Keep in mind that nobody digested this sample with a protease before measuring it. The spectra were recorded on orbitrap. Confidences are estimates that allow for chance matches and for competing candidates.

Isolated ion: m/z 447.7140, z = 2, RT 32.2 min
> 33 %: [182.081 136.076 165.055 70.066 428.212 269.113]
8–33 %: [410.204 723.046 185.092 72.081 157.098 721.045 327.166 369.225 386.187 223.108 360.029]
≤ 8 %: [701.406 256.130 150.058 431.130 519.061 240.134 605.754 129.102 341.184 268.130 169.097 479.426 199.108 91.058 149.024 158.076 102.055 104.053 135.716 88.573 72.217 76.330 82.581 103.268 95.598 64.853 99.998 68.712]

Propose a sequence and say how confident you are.
SPAATPTSY (confidence 99%)

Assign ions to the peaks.
182.081 [y1], 269.113 [y2], 185.092 [b2], 256.130 [b3], 327.166 [b4], 428.212 [b5], 410.204 [b5-H2O], 157.098 [a2], 169.097 [int PA], 199.108 [int TP], 240.134 [int PAA], 341.184 [int PAAT], 70.066 [Imm-P], 136.076 [Imm-Y]

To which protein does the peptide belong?
Small integral membrane protein 10-like protein 1 (SMIM10L1, P0DMW3), residues 16 to 24.

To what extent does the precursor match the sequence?
Referenced to the computed m/z of 447.7138, the error is +0.4 ppm.